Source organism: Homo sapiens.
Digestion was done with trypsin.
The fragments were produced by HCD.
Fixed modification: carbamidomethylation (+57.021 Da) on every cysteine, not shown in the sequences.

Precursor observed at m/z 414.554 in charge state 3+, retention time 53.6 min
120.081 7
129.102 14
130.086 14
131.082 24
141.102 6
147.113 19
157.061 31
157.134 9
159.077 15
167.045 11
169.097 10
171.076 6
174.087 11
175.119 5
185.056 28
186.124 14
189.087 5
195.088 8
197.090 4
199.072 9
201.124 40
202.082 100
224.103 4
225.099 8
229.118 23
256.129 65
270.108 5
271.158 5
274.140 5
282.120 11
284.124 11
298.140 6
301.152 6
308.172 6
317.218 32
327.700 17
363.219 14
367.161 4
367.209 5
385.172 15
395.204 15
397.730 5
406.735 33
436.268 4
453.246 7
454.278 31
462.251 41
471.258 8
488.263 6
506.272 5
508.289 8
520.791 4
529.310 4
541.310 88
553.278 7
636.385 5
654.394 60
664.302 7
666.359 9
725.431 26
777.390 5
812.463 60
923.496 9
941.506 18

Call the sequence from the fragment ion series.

The uncharged mass of the precursor at m/z 414.554 (3+) is 1240.640 Da.

y ladder (C-terminus first), start = water + proton (19.018):
y1 147.113: +128.095 = K
y3 317.218: +170.105 = a gap (could be A + V, or G + L/I, in either order)
y4 454.278: +137.060 = H
y5 541.310: +87.032 = S
y6 654.394: +113.084 = L/I
y7 725.431: +71.037 = A
y8 812.463: +87.032 = S
y9 941.506: +129.043 = E
Remainder from the last y ion to MH+: 300.14 = a gap (could be H + Y, or N + W, in either order)

b ladder as read from the N-terminus, with a proton (1.007) as the base:
b2 202.082: +201.075 = a gap (could be N + S, in either order)
b3 301.152: +99.070 = V

Together the steps give {201.075}VESALSH{170.105}K, with each open stretch written as its mass. Each L may be isoleucine.

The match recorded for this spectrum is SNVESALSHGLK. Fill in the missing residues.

Gap 201.075 -> SN (201.075)
Gap 170.105 -> GL (170.106)
Its calculated mass is 1240.641 Da, and the precursor gives 1240.640.

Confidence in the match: 99%
Annotated peaks:
b2	202.082
y5	541.310
y8	812.463
y6	654.394
y9-18(2+)	462.251
internal-LS	201.124
y8(2+)	406.735
y3	317.218
y4	454.278
b2-17	185.056
y7	725.431
internal-SA-28	131.082
internal-VE	229.118
y1	147.113
y9	941.506
y6(2+)	327.700
internal-SA	159.077
internal-LSHG	395.204
y7(2+)	363.219
y1-18	129.102
y1-17	130.086
b3-17	284.124
a2	174.087
internal-SHG	282.120
y9-18	923.496
internal-SH	225.099
internal-HG	195.088
y9(2+)	471.258
b3	301.152
internal-HGL	308.172
y6-18	636.385
y5(2+)	271.158
y8-18(2+)	397.730
y4-18	436.268
y10(2+)	520.791